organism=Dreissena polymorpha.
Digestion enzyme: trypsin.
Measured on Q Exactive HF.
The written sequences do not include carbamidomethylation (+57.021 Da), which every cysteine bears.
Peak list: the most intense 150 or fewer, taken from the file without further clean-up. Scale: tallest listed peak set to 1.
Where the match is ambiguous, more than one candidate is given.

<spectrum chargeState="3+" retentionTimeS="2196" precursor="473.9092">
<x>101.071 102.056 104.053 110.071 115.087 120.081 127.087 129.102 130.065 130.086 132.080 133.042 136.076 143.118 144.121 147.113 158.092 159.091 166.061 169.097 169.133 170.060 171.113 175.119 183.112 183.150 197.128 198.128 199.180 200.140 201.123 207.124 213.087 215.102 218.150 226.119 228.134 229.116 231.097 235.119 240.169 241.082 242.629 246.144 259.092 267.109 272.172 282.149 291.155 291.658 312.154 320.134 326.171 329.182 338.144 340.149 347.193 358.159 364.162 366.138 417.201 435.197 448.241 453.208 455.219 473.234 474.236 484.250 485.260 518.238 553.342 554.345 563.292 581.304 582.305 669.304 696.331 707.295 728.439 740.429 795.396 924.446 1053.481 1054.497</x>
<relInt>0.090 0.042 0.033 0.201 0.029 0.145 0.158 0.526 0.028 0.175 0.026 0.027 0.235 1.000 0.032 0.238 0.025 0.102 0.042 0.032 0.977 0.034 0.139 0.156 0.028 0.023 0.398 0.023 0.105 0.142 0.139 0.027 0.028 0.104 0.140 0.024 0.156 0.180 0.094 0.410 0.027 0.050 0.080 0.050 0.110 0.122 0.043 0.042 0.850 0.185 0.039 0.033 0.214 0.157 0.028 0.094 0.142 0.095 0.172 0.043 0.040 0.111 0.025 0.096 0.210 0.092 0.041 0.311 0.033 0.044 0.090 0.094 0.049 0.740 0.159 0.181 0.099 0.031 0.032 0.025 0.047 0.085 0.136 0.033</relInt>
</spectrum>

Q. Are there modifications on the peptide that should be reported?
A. The answer is no.

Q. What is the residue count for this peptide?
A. Its length is 13 residues.

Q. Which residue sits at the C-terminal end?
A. That is lysine (K).

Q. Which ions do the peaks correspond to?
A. 102.056 -> E immonium, 110.071 -> H immonium, 129.102 -> y1-H2O+, 130.086 -> y1-NH3+, 143.118 -> a2+, 144.121 -> a2+ 13C, 147.113 -> y1+, 169.133 -> internal PV-CO, 171.113 -> b2+, 197.128 -> internal PV, 200.140 -> y2-H2O+, 201.123 -> y2-NH3+, 207.124 -> internal PH-CO, 213.087 -> internal DP, 215.102 -> internal VD, 218.150 -> y2+, 229.116 -> internal VE, 231.097 -> internal EE-CO, 235.119 -> internal PH, 240.169 -> a3+, 241.082 -> internal EE-H2O, 242.629 -> y4++, 259.092 -> internal EE, 267.109 -> internal HE, 282.149 -> y5-H2O++, 291.155 -> y5++, 291.658 -> y5++ 13C, 312.154 -> internal VDP, 320.134 -> internal HEA-H2O, 326.171 -> internal PVE, 329.182 -> y3-H2O+, 338.144 -> internal HEA, 340.149 -> internal VEE-H2O, 347.193 -> y3+, 358.159 -> internal VEE, 364.162 -> internal PHE, 435.197 -> internal PHEA, 484.250 -> y4+, 518.238 -> y9-H2O++, 563.292 -> y5-H2O+, 581.304 -> y5+, 582.305 -> y5+ 13C, 669.304 -> internal PVEEVD, 696.331 -> y6+, 795.396 -> y7+, 924.446 -> y8+, 1053.481 -> y9+

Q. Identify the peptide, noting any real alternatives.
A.
- GIPVEEVDPHEAK (prob. 99%)

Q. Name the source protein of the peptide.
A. Sodium/potassium-transporting ATPase subunit alpha (DPMN_079356, A0A9D3YSY5), residues 657 to 669 (not unique: other genes encoding it, 1).

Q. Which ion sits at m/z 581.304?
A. The ion y5+ accounts for m/z 581.304: the last 5 residues (PHEAK), charge 1+.

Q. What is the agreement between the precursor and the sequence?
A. By calculation the m/z is 473.9087, which means an error of +1.1 ppm.